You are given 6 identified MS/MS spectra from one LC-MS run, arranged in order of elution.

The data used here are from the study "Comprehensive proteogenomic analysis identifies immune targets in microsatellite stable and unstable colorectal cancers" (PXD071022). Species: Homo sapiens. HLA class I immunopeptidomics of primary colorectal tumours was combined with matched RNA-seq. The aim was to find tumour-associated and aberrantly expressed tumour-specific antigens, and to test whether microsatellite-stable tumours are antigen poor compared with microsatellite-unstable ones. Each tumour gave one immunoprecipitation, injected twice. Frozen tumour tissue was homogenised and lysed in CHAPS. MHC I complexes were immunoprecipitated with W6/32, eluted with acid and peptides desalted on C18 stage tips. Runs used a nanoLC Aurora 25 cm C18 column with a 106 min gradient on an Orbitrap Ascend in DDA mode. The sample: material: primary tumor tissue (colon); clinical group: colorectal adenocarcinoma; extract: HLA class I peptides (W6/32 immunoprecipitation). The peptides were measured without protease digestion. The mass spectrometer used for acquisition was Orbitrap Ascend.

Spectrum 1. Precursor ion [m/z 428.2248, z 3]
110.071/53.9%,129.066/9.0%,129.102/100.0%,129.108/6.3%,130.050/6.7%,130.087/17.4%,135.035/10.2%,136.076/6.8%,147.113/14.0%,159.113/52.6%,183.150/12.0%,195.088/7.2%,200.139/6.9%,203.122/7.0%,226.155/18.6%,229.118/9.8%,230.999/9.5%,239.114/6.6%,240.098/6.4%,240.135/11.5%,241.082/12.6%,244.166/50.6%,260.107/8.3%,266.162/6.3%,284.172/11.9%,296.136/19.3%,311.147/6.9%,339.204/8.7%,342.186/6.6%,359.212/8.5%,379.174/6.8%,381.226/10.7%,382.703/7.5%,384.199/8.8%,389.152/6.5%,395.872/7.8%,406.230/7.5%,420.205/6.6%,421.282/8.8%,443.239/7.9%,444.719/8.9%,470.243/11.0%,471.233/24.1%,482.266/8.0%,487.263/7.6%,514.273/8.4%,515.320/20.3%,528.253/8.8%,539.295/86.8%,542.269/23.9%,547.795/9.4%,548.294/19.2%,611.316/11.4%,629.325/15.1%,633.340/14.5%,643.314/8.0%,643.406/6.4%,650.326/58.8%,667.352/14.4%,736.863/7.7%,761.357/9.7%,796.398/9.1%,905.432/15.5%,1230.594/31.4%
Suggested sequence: KVMQEQGTHPK
Confidence in the match: almost certain, 99%
Source protein: Myosin-9 (MYH9, P35579)
Position in protein: 545-555
Neutral mass: 1281.653 Da
Assignments:
110.071/53.9% H immonium,129.066/9.0% n/a,129.102/100.0% y1-H2O,129.108/6.3% n/a,130.050/6.7% n/a,130.087/17.4% y1-NH3,135.035/10.2% n/a,136.076/6.8% n/a,147.113/14.0% y1,159.113/52.6% n/a,183.150/12.0% n/a,195.088/7.2% n/a,200.139/6.9% n/a,203.122/7.0% n/a,226.155/18.6% y2-H2O,229.118/9.8% n/a,230.999/9.5% n/a,239.114/6.6% n/a,240.098/6.4% n/a,240.135/11.5% n/a,241.082/12.6% n/a,244.166/50.6% y2,260.107/8.3% n/a,266.162/6.3% n/a,284.172/11.9% n/a,296.136/19.3% GTH internal,311.147/6.9% n/a,339.204/8.7% n/a,342.186/6.6% b3-NH3,359.212/8.5% b3,379.174/6.8% n/a,381.226/10.7% y3,382.703/7.5% n/a,384.199/8.8% n/a,389.152/6.5% MQE internal,395.872/7.8% n/a,406.230/7.5% n/a,420.205/6.6% n/a,421.282/8.8% n/a,443.239/7.9% n/a,444.719/8.9% n/a,470.243/11.0% b4-NH3,471.233/24.1% n/a,482.266/8.0% n/a,487.263/7.6% n/a,514.273/8.4% n/a,515.320/20.3% n/a,528.253/8.8% y9²⁺,539.295/86.8% y5,542.269/23.9% n/a,547.795/9.4% n/a,548.294/19.2% n/a,611.316/11.4% n/a,629.325/15.1% n/a,633.340/14.5% n/a,643.314/8.0% n/a,643.406/6.4% n/a,650.326/58.8% y6-NH3,667.352/14.4% y6,736.863/7.7% n/a,761.357/9.7% n/a,796.398/9.1% y7,905.432/15.5% n/a,1230.594/31.4% n/a

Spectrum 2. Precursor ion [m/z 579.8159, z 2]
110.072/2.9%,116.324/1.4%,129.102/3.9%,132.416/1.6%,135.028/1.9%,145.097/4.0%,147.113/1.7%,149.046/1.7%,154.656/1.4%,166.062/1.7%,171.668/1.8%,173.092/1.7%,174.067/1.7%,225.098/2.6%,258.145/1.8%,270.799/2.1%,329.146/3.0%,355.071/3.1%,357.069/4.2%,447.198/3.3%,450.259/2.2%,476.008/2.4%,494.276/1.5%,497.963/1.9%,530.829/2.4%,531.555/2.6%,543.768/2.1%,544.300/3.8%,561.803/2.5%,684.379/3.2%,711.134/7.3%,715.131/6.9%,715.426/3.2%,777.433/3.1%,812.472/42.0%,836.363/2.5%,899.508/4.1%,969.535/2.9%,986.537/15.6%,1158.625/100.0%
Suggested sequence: ATSSPGQRVQK
Confidence in the match: almost certain, 99%
Source protein: Tumor necrosis factor receptor superfamily member 14 (TNFRSF14, Q92956)
Position in protein: 142-152
Neutral mass: 1157.617 Da
Assignments:
110.072/2.9% n/a,116.324/1.4% n/a,129.102/3.9% y1-H2O,132.416/1.6% n/a,135.028/1.9% n/a,145.097/4.0% a2,147.113/1.7% y1,149.046/1.7% n/a,154.656/1.4% n/a,166.062/1.7% n/a,171.668/1.8% n/a,173.092/1.7% b2,174.067/1.7% n/a,225.098/2.6% n/a,258.145/1.8% y2-NH3,270.799/2.1% n/a,329.146/3.0% b4-H2O,355.071/3.1% n/a,357.069/4.2% n/a,447.198/3.3% n/a,450.259/2.2% y8²⁺,476.008/2.4% n/a,494.276/1.5% n/a,497.963/1.9% n/a,530.829/2.4% n/a,531.555/2.6% n/a,543.768/2.1% n/a,544.300/3.8% y10²⁺,561.803/2.5% n/a,684.379/3.2% n/a,711.134/7.3% n/a,715.131/6.9% n/a,715.426/3.2% y6,777.433/3.1% n/a,812.472/42.0% y7,836.363/2.5% n/a,899.508/4.1% y8,969.535/2.9% n/a,986.537/15.6% y9,1158.625/100.0% precursor

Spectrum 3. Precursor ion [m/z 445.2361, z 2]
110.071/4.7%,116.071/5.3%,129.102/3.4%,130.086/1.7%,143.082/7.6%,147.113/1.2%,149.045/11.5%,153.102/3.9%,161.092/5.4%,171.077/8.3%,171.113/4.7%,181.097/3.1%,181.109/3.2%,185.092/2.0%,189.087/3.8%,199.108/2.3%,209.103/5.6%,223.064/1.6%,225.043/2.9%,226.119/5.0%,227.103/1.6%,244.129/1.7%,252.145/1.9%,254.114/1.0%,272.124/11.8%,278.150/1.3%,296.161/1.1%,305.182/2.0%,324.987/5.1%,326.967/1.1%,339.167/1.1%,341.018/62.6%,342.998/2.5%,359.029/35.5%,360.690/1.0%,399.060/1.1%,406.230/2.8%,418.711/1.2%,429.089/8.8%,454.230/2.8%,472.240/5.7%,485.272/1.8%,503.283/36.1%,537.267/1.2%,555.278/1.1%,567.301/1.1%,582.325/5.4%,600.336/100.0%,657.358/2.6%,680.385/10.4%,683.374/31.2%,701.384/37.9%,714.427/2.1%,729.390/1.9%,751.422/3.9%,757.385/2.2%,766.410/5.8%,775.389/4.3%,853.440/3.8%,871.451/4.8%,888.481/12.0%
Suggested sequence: STTPPTSAK
Confidence in the match: almost certain, 99%
Source protein: Cullin-4B (CUL4B, Q13620)
Position in protein: 47-55
Neutral mass: 888.458 Da
Assignments:
110.071/4.7% n/a,116.071/5.3% n/a,129.102/3.4% y1-H2O,130.086/1.7% y1-NH3,143.082/7.6% n/a,147.113/1.2% y1,149.045/11.5% n/a,153.102/3.9% n/a,161.092/5.4% a2,171.077/8.3% b2-H2O,171.113/4.7% TP-CO internal,181.097/3.1% TP-H2O internal,181.109/3.2% n/a,185.092/2.0% n/a,189.087/3.8% b2,199.108/2.3% TP internal,209.103/5.6% n/a,223.064/1.6% n/a,225.043/2.9% n/a,226.119/5.0% n/a,227.103/1.6% n/a,244.129/1.7% n/a,252.145/1.9% y5²⁺,254.114/1.0% n/a,272.124/11.8% b3-H2O,278.150/1.3% TPP-H2O internal,296.161/1.1% TPP internal,305.182/2.0% y3,324.987/5.1% n/a,326.967/1.1% n/a,339.167/1.1% n/a,341.018/62.6% n/a,342.998/2.5% n/a,359.029/35.5% n/a,360.690/1.0% n/a,399.060/1.1% n/a,406.230/2.8% y4,418.711/1.2% n/a,429.089/8.8% n/a,454.230/2.8% PPTSA internal,472.240/5.7% n/a,485.272/1.8% y5-H2O,503.283/36.1% y5,537.267/1.2% n/a,555.278/1.1% n/a,567.301/1.1% n/a,582.325/5.4% y6-H2O,600.336/100.0% y6,657.358/2.6% n/a,680.385/10.4% n/a,683.374/31.2% y7-H2O,701.384/37.9% y7,714.427/2.1% n/a,729.390/1.9% n/a,751.422/3.9% n/a,757.385/2.2% n/a,766.410/5.8% n/a,775.389/4.3% n/a,853.440/3.8% n/a,871.451/4.8% n/a,888.481/12.0% n/a

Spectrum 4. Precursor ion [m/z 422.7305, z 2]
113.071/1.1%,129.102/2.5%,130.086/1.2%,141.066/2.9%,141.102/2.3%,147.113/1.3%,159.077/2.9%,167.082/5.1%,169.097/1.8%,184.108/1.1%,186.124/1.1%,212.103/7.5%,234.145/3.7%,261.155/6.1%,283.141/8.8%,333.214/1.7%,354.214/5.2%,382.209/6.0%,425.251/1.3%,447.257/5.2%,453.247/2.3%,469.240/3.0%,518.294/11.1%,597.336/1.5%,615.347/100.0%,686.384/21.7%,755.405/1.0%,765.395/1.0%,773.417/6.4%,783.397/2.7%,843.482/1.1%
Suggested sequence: ASAPANVSK
Confidence in the match: almost certain, 99%
Source protein: RalBP1-associated Eps domain-containing protein 1 (REPS1, Q96D71)
Position in protein: 683-691
Neutral mass: 843.446 Da
Assignments:
113.071/1.1% n/a,129.102/2.5% y1-H2O,130.086/1.2% y1-NH3,141.066/2.9% b2-H2O,141.102/2.3% AP-CO internal,147.113/1.3% y1,159.077/2.9% b2,167.082/5.1% n/a,169.097/1.8% AP internal,184.108/1.1% n/a,186.124/1.1% n/a,212.103/7.5% b3-H2O,234.145/3.7% y2,261.155/6.1% n/a,283.141/8.8% PAN internal,333.214/1.7% y3,354.214/5.2% n/a,382.209/6.0% PANV internal,425.251/1.3% n/a,447.257/5.2% y4,453.247/2.3% n/a,469.240/3.0% PANVS internal,518.294/11.1% y5,597.336/1.5% y6-H2O,615.347/100.0% y6,686.384/21.7% y7,755.405/1.0% y8-H2O,765.395/1.0% n/a,773.417/6.4% y8,783.397/2.7% n/a,843.482/1.1% n/a

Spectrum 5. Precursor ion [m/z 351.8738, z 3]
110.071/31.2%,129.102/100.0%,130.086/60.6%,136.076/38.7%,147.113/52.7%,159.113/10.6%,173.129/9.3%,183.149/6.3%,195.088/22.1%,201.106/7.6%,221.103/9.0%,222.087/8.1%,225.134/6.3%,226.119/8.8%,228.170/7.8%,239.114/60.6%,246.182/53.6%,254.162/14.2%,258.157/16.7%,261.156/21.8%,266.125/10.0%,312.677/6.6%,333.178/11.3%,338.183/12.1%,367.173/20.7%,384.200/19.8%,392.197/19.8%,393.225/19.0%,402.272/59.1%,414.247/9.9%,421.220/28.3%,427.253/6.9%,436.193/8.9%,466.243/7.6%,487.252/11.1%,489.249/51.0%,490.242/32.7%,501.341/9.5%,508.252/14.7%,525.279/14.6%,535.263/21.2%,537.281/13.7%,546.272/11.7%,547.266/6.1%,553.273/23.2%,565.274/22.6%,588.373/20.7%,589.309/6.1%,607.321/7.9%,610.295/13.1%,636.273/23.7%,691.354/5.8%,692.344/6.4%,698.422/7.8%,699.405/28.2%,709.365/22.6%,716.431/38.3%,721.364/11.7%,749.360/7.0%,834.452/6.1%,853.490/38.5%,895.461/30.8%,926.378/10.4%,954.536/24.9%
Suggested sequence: VTHQSVGVVK
Confidence in the match: almost certain, 99%
Source protein: E3 ubiquitin-protein ligase HERC2 (HERC2, O95714)
Position in protein: 2661-2670
Neutral mass: 1052.600 Da
Assignments:
110.071/31.2% H immonium,129.102/100.0% y1-H2O,130.086/60.6% y1-NH3,136.076/38.7% n/a,147.113/52.7% y1,159.113/10.6% n/a,173.129/9.3% y3²⁺,183.149/6.3% n/a,195.088/22.1% n/a,201.106/7.6% n/a,221.103/9.0% TH-H2O internal,222.087/8.1% n/a,225.134/6.3% n/a,226.119/8.8% n/a,228.170/7.8% y2-H2O,239.114/60.6% TH internal,246.182/53.6% y2,254.162/14.2% n/a,258.157/16.7% n/a,261.156/21.8% n/a,266.125/10.0% HQ internal,312.677/6.6% n/a,333.178/11.3% n/a,338.183/12.1% b3,367.173/20.7% THQ internal,384.200/19.8% n/a,392.197/19.8% n/a,393.225/19.0% n/a,402.272/59.1% y4,414.247/9.9% n/a,421.220/28.3% n/a,427.253/6.9% y8²⁺,436.193/8.9% n/a,466.243/7.6% b4,487.252/11.1% n/a,489.249/51.0% n/a,490.242/32.7% n/a,501.341/9.5% y5,508.252/14.7% n/a,525.279/14.6% a5,535.263/21.2% b5-H2O,537.281/13.7% n/a,546.272/11.7% n/a,547.266/6.1% n/a,553.273/23.2% b5,565.274/22.6% n/a,588.373/20.7% y6,589.309/6.1% n/a,607.321/7.9% n/a,610.295/13.1% n/a,636.273/23.7% n/a,691.354/5.8% b7-H2O,692.344/6.4% b7-NH3,698.422/7.8% y7-H2O,699.405/28.2% y7-NH3,709.365/22.6% b7,716.431/38.3% y7,721.364/11.7% n/a,749.360/7.0% n/a,834.452/6.1% n/a,853.490/38.5% y8,895.461/30.8% n/a,926.378/10.4% n/a,954.536/24.9% y9
Apparently also in the isolation window: RTYSGPMNK (3+), giving 258.157 (b2), 261.156 (y2), 392.197 (y3), 421.220 (b3), 489.249 (y4), 508.252 (b4), 546.272 (y5), 565.274 (b5)

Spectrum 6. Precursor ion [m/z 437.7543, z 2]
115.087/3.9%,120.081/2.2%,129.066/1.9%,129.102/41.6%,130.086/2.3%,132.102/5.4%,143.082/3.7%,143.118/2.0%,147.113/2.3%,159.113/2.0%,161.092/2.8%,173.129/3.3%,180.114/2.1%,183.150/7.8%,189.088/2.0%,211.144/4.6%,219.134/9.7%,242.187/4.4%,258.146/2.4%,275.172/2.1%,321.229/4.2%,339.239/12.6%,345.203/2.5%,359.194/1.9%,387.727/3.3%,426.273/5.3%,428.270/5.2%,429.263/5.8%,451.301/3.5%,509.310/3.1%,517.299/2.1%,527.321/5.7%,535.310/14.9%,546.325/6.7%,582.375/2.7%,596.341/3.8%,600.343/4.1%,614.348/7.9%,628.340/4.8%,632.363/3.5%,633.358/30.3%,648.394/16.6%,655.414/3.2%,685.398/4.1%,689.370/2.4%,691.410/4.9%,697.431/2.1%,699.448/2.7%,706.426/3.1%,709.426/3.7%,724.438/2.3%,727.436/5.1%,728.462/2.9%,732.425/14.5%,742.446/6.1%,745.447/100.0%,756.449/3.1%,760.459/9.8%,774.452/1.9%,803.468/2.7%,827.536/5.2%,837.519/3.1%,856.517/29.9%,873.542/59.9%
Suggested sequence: AAVSSIAQK
Confidence in the match: highly likely, 90%
Source protein: NADH-ubiquinone oxidoreductase 75 kDa subunit, mitochondrial (NDUFS1, P28331)
Position in protein: 491-499
Neutral mass: 873.494 Da
Assignments:
115.087/3.9% a2,120.081/2.2% n/a,129.066/1.9% n/a,129.102/41.6% y1-H2O,130.086/2.3% y1-NH3,132.102/5.4% n/a,143.082/3.7% b2,143.118/2.0% n/a,147.113/2.3% y1,159.113/2.0% n/a,161.092/2.8% n/a,173.129/3.3% n/a,180.114/2.1% n/a,183.150/7.8% n/a,189.088/2.0% n/a,211.144/4.6% n/a,219.134/9.7% n/a,242.187/4.4% n/a,258.146/2.4% y2-NH3,275.172/2.1% y2,321.229/4.2% n/a,339.239/12.6% n/a,345.203/2.5% n/a,359.194/1.9% n/a,387.727/3.3% n/a,426.273/5.3% n/a,428.270/5.2% n/a,429.263/5.8% n/a,451.301/3.5% n/a,509.310/3.1% n/a,517.299/2.1% n/a,527.321/5.7% n/a,535.310/14.9% n/a,546.325/6.7% y5,582.375/2.7% n/a,596.341/3.8% n/a,600.343/4.1% n/a,614.348/7.9% n/a,628.340/4.8% n/a,632.363/3.5% n/a,633.358/30.3% y6,648.394/16.6% n/a,655.414/3.2% n/a,685.398/4.1% n/a,689.370/2.4% n/a,691.410/4.9% n/a,697.431/2.1% n/a,699.448/2.7% n/a,706.426/3.1% n/a,709.426/3.7% n/a,724.438/2.3% n/a,727.436/5.1% n/a,728.462/2.9% n/a,732.425/14.5% y7,742.446/6.1% n/a,745.447/100.0% n/a,756.449/3.1% n/a,760.459/9.8% n/a,774.452/1.9% n/a,803.468/2.7% y8,827.536/5.2% n/a,837.519/3.1% n/a,856.517/29.9% n/a,873.542/59.9% n/a